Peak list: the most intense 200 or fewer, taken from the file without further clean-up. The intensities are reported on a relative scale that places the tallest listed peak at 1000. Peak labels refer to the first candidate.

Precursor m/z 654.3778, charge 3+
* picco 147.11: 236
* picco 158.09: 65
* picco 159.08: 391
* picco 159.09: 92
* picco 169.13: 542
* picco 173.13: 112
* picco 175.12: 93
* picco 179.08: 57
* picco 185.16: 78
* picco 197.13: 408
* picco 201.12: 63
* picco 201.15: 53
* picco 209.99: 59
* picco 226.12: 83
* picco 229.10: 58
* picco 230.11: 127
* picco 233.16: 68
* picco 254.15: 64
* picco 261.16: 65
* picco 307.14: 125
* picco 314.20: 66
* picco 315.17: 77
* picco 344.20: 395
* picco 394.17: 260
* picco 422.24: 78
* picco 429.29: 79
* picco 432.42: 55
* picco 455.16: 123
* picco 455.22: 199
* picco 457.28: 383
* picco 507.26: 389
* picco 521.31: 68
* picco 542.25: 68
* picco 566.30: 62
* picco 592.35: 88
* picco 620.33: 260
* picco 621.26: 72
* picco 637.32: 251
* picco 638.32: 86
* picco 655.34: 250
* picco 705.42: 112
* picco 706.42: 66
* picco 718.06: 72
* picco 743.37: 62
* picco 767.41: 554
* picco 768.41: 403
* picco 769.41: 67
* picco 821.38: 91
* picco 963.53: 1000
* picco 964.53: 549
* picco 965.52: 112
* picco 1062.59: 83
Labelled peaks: 147.11 (y1), 159.08 (b2), 169.13 (internal VP-CO), 173.13 (internal LS-CO), 197.13 (internal VP), 201.12 (internal LS), 230.11 (b3), 233.16 (internal FI-CO), 261.16 (internal FI), 307.14 (y2), 314.20 (internal LSL), 315.17 (internal AAAT), 344.20 (internal PVF), 394.17 (y3), 455.22 (b6-H2O), 457.28 (internal PVFI), 507.26 (y4), 767.41 (y6), 768.41 (y6 M+1), 769.41 (y6 M+2), 963.53 (y8), 964.53 (y8 M+1), 1062.59 (y9)
Top hit: SAAATALSLLVPVFIISC(+57.02)K
Est. probability: 0.99
Formula: C90H153N21O25S
Theoretical neutral mass: 1960.1067 Da
Share of listed intensity explained: 70%
Backbone bonds with an ion: 9 of 18
Taxon: Homo sapiens
Precursor neutral mass: 1960.112 Da
Order not fixed by the main ion series: S1-A2, A4-L10, P12-V13, F14-I15

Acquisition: The biological source of the sample is Homo sapiens. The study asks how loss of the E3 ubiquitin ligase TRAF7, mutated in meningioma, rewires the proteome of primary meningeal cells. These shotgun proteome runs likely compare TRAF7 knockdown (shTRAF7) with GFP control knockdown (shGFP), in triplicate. The sample: material: primary meningeal cells; extract: tryptic digest, total proteome. The proteins had been digested by trypsin. The mass spectrometer was Q Exactive HF.